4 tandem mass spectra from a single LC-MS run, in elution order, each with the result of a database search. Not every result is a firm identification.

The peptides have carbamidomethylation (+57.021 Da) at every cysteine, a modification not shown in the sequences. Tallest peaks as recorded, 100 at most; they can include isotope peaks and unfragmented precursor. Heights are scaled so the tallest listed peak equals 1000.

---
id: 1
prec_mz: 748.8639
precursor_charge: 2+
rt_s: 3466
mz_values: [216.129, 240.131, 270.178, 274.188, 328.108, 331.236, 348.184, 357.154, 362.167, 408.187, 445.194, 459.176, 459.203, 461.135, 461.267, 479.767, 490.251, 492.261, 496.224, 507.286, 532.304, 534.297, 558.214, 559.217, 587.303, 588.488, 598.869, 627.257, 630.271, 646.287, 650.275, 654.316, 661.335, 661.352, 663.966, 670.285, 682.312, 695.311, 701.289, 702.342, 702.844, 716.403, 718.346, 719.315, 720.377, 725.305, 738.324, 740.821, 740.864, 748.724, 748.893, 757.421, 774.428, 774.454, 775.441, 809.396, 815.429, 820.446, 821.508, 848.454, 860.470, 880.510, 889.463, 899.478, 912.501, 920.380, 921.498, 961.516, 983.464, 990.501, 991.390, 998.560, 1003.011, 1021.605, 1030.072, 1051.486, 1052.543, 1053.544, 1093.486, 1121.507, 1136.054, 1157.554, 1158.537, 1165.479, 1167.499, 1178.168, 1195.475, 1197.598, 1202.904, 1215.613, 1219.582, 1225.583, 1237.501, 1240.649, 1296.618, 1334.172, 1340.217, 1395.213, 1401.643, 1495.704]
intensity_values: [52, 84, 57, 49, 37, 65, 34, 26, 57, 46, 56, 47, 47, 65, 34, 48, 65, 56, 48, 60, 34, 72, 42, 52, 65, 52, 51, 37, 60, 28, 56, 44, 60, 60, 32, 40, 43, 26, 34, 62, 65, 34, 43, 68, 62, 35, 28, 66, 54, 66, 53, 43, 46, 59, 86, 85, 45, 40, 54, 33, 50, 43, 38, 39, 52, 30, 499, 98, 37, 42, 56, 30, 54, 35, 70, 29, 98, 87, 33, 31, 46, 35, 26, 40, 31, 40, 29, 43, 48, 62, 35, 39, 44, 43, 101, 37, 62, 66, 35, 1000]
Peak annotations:
y3 +NSK 348.184
y4 +L 461.267
y5 +A 532.304
y6 +E 661.352
y7 +L 774.428
y8 +F 921.498
y9 +M 1052.543
y11 +DE 1296.618
b4 445.194
y2-H2O 216.129
y7-NH3 757.421
b5-H2O 558.214
y9 isotope 1053.544
Likeliest peptide: VTDEMFLEALNSK (very high)
Precursor neutral mass: 1495.713 Da
Order not shown by the fragments: V1-T2, D3-E4, N11-K13

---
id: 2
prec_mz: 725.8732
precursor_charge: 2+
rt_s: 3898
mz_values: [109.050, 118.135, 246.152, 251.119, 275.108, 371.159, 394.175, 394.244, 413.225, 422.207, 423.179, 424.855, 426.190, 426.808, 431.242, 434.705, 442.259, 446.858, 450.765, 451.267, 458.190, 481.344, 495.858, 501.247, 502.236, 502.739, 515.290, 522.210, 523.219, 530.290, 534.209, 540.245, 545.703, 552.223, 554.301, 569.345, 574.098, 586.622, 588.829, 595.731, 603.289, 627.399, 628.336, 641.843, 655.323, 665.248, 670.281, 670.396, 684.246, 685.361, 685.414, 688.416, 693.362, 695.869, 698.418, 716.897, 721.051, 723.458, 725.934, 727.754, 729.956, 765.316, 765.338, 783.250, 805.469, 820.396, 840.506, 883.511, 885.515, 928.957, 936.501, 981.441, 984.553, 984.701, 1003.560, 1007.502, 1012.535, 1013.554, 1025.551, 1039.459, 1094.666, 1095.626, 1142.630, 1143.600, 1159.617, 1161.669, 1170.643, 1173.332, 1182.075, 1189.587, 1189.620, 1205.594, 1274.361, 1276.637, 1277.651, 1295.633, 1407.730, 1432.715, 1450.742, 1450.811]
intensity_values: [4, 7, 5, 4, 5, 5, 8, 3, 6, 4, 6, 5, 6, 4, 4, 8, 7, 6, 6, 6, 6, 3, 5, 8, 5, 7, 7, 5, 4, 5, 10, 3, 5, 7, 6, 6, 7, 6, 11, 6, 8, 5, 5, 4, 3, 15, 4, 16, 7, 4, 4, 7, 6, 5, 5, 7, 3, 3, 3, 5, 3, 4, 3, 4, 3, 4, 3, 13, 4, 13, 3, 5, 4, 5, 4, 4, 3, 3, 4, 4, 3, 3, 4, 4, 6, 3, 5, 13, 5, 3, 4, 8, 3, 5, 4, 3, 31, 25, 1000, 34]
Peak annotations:
y2 +AR 246.152
y8^2+ 450.765
y9^2+ +E 515.290
y10^2+ +F 588.829
b2 +(ac)-TM 275.108
b5 +FEN 665.248
b10 1205.594
b11 +A 1276.637
y5-NH3 569.345
y6-NH3 670.396
y8-NH3 883.511
y8-NH3^2+ 442.259
y9-NH3 1012.535
y10-NH3 1159.617
b8-H2O^2+ 502.236
b8-NH3^2+ 502.739
a3 394.175
parent 1450.742
y8^2+ isotope 451.267
Likeliest peptide: (ac)-TMFENVTRALAR (low)
Precursor neutral mass: 1449.732 Da

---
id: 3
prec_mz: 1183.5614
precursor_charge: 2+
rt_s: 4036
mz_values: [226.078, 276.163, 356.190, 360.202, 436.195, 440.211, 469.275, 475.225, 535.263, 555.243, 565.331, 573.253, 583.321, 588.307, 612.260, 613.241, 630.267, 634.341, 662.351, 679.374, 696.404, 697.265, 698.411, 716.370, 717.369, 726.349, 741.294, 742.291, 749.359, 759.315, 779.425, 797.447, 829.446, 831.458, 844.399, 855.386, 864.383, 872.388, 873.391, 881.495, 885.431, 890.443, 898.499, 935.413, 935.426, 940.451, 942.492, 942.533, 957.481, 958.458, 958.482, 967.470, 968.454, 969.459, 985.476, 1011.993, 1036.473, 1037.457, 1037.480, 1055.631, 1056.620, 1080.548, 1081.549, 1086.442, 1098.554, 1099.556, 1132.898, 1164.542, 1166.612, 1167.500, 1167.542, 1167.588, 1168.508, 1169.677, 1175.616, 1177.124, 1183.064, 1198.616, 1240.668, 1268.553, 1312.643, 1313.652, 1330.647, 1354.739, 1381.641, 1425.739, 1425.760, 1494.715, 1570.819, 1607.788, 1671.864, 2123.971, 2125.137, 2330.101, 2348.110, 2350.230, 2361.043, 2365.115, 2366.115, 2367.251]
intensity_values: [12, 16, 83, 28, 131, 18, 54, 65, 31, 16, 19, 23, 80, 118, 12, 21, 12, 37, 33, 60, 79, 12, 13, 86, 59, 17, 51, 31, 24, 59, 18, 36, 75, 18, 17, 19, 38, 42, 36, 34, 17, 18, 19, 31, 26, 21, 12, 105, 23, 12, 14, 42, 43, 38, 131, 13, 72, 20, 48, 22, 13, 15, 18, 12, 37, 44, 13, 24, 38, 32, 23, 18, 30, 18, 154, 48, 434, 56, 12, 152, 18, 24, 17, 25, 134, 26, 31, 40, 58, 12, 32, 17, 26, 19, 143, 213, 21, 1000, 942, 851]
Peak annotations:
y2 +TR 276.163
y3 +C 436.195
y4 +V 535.263
y5 +V 634.341
y6 +D 749.359
y7 +D 864.383
y8 +A 935.426
y9 +T 1036.473
y10 +M 1167.500
y11 +T 1268.553
y12 +L 1381.641
y13 +I 1494.715
y14 +L 1607.788
y18^2+ 1011.993
y19 +T 2123.971
b5 573.253
b6 +G 630.267
b7 +E 759.315
b8 +L 872.388
b9 +I 985.476
b10 +L 1098.554
b12 +TM 1330.647
b4-H2O 440.211
b5-H2O 555.243
b6-H2O 612.260
b6-NH3 613.241
b7-H2O 741.294
b8-NH3 855.386
b9-H2O 967.470
b9-NH3 968.454
b10-H2O 1080.548
b10-NH3 1081.549
b12-H2O 1312.643
b12-NH3 1313.652
a8 844.399
a9 957.481
parent 2366.115
b7-H2O isotope 742.291
b8 isotope 873.391
a9 isotope 958.482
b9-NH3 isotope 969.459
y9 isotope 1037.480
b10 isotope 1099.556
y10 isotope 1168.508
Likeliest peptide: ELTNDGELILTMTADDVVCTR (very high)
Precursor neutral mass: 2365.108 Da
Order not shown by the fragments: E1-L2, N4-D5, T20-R21

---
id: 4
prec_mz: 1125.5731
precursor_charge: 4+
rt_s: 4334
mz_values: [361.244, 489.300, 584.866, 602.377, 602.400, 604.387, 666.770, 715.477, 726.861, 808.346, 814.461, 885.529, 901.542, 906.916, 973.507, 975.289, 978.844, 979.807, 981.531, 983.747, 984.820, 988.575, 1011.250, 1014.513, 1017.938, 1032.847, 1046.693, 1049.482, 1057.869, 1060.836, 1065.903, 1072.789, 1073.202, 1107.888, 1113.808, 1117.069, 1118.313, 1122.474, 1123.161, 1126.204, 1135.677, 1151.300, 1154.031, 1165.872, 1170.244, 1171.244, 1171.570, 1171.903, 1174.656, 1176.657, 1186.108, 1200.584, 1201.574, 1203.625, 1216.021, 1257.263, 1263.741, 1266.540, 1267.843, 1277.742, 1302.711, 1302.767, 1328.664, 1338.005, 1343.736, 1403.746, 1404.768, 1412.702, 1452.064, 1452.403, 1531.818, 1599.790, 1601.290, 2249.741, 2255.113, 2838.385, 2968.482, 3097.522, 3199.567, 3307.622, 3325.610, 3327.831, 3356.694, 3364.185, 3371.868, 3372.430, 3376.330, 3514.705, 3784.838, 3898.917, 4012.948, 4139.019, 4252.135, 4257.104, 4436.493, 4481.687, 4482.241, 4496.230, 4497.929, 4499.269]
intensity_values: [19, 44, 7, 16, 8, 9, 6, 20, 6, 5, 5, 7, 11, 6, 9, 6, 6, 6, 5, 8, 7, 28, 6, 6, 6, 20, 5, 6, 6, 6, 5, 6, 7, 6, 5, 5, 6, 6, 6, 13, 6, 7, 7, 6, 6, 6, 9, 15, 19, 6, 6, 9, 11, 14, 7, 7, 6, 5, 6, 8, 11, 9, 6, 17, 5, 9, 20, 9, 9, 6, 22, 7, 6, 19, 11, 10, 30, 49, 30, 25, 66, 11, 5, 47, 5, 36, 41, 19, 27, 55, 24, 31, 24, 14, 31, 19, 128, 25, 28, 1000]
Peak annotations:
y3 +ITK 361.244
y4 +Q 489.300
y5 +L 602.377
y6 +I 715.477
y7 +W 901.542
y8 +S 988.575
y9 +W 1174.656
y10 +Q 1302.711
y11 +T 1403.746
y12 +Q 1531.818
b26 2968.482
b27^3+ +Q 1032.847
b29 +TQ 3325.610
b30^3+ +W 1171.244
b32 +SW 3784.838
b35 +ILQ 4139.019
b36 +I 4252.135
b25-NH3 2838.385
b29-H2O 3307.622
parent 4499.269
b30^3+ isotope 1171.570
b30^3+ 2nd isotope 1171.903
Likeliest peptide: LKQESDQLVLNQHPASDKIEAYMDTLQTQWSWILQITK (high)
Precursor neutral mass: 4498.263 Da
Order not shown by the fragments: L1-L26, T37-K38

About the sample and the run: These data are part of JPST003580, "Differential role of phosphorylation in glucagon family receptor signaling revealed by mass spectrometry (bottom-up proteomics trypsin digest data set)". organism=Homo sapiens. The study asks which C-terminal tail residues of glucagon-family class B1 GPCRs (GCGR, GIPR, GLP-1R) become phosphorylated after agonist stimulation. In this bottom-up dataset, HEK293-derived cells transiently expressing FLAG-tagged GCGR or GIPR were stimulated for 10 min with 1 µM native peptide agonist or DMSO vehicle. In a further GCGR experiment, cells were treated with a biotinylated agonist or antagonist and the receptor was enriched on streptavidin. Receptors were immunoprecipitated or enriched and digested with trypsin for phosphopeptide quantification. The sample: strain: FreeStyle 293-F; material: cells; treatment: vehicle (DMSO); time: 10 min. The proteins underwent trypsin digestion.